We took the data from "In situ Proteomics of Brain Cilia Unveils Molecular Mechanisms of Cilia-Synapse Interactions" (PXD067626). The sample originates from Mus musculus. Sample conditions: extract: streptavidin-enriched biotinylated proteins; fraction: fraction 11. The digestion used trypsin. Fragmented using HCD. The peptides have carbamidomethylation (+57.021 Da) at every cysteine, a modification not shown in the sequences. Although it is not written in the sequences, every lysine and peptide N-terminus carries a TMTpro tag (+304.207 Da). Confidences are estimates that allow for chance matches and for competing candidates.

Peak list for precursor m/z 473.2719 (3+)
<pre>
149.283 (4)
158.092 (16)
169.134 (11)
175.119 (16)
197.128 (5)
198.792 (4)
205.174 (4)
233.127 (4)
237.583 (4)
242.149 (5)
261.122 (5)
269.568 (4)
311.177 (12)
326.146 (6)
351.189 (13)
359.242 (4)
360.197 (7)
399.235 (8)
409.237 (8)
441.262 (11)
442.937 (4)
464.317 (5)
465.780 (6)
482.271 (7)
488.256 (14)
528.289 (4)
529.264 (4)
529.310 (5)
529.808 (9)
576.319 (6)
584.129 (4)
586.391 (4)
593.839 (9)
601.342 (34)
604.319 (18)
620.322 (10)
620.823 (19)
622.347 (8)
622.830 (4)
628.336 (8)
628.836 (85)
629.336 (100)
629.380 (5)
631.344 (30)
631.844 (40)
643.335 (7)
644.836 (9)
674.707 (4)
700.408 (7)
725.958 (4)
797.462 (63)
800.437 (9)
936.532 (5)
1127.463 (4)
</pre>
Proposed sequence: CRPVLQQGR
Probability correct: 99%
Mods: only the fixed ones
Molecular formula: C53[13C]7H105N19[15N]2O16S
Monoisotopic mass: 1416.7944 Da
Precursor error: -0.4 ppm
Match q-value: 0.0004
Precursor neutral mass: 1416.794 Da
Specificity: one end was not made by the enzyme
Peaks accounted for: 797.462 is y7; 601.342 is y5; 604.319 is b2-NH3; 175.119 is y1; 158.092 is y1-NH3; 488.256 is y4; 351.189 is b3-NH3++; 311.177 is b2++; 800.437 is b4-NH3; 529.808 is b6++; 593.839 is b7++; 399.235 is y7++; 622.347 is b8++; 409.237 is b4++; 360.197 is y3; 700.408 is y6; 465.780 is b5++; 936.532 is y8-NH3